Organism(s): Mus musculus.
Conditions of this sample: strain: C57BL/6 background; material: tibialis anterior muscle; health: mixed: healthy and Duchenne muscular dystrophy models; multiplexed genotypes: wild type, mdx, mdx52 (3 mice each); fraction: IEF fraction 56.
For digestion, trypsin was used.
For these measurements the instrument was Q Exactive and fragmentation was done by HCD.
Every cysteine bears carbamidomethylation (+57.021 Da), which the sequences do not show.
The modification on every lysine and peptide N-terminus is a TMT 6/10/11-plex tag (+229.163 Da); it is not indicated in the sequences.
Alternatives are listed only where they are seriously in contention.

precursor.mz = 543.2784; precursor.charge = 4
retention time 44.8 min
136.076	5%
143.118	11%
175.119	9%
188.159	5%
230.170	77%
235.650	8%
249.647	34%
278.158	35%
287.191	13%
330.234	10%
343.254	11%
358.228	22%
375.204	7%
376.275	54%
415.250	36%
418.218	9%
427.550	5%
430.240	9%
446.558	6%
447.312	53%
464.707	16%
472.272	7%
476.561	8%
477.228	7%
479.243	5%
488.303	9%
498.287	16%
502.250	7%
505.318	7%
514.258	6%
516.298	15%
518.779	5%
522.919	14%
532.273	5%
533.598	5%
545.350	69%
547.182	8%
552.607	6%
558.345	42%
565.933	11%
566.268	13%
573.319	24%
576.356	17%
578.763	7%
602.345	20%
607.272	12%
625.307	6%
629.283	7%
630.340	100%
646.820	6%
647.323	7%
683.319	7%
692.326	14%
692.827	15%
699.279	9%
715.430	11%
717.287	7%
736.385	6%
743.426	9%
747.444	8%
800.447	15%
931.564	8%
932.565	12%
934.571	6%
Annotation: {"230.170": "cleaved tag", "287.191": "b1+", "330.234": "a2+", "358.228": "b2+", "376.275": "y1+", "415.250": "b3+", "447.312": "y2+", "488.303": "a4+", "498.287": "b4-H2O+", "516.298": "b4+", "558.345": "y3-H2O+", "573.319": "b5+", "576.356": "y3+", "578.763": "y8++", "602.345": "a6+", "629.283": "y9++", "630.340": "b6+", "715.430": "a7+", "736.385": "y4+", "743.426": "b7+", "800.447": "b8+"}
Peptide call: GAGTGGLGLTVEGPCEAK, carrying a calcium ion in place of two protons (+37.947 Da) at an undetermined site, fairly confident